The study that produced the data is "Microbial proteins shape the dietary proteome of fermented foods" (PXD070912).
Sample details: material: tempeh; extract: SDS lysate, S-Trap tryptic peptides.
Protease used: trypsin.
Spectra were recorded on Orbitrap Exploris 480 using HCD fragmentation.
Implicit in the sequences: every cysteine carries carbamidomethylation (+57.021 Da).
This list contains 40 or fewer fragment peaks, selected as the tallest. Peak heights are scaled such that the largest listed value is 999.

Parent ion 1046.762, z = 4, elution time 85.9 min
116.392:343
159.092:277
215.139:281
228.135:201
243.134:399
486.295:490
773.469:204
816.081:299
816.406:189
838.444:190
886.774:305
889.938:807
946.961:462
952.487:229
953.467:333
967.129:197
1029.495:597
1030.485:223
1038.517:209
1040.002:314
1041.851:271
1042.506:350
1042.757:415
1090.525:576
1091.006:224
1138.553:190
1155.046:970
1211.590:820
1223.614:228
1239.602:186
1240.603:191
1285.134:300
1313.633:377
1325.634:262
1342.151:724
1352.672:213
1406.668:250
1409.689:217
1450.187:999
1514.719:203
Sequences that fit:
1) LNECQLNNLNALEPDHRVESEGGLIQTWN(deam)SQHPELK - 20%
2) LNECQLNNLNALEPDHRVESEGGLIQTWNSQHPELK at M+1 - 10%
3) LNECQLNNLNALEPDHRVESEGGLIQ(deam)TWNSQHPELK - 10%
4) LNECQLNNLN(deam)ALEPDHRVESEGGLIQTWNSQHPELK - 5%
Observed mass: 4183.019 Da
Fragment matches for the first candidate: 159.092 [immonium W], 228.135 [b2], 486.295 [y4], 816.081 [y21^3], 838.444 [y7], 886.774 [y23^3], 953.467 [y8], 1042.506 [precursor-NH3^4], 1042.757 [precursor-NH3^4 M+1], 1223.614 [y21^2], 1240.603 [y10], 1514.719 [b27-NH3^2]